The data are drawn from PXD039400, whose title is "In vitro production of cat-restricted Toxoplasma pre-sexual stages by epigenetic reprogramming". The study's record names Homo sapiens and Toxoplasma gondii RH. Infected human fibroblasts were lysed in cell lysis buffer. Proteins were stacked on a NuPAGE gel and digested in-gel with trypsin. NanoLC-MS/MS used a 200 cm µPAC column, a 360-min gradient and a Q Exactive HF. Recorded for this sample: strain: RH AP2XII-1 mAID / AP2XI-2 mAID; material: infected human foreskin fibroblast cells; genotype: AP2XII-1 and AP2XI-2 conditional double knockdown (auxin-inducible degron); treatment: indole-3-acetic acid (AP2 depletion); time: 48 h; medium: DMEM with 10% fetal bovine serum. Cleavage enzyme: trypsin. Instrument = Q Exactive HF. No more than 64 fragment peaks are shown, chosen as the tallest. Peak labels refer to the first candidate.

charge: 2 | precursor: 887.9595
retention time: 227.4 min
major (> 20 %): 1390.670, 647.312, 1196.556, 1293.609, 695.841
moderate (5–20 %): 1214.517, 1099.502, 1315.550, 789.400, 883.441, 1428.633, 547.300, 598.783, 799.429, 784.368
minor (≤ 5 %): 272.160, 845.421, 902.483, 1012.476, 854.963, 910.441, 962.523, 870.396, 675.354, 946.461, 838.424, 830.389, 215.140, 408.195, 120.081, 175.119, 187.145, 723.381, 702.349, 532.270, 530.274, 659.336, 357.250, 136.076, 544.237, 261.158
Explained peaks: imm F at 120.081; y_1 at 175.119; a_2 at 187.145; b_2 at 215.140; b_3 at 272.160; y_10 2+ at 598.783; y_11 2+ at 647.312; y_12 2+ at 695.841; y_6 at 784.368; y_7 at 883.441; y_8 at 1012.476; y_9 at 1099.502; y_10 at 1196.556; y_11 at 1293.609; y_12 at 1390.670
Candidate: TLGLPPPSEVTTMFER
Confidence in the match: 99%
Error: +4.1 ppm
Backbone bonds with an ion: 10 of 15
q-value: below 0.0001
Neutral mass: 1773.904 Da
Order not fixed by the main ion series: T1-L2, T11-E15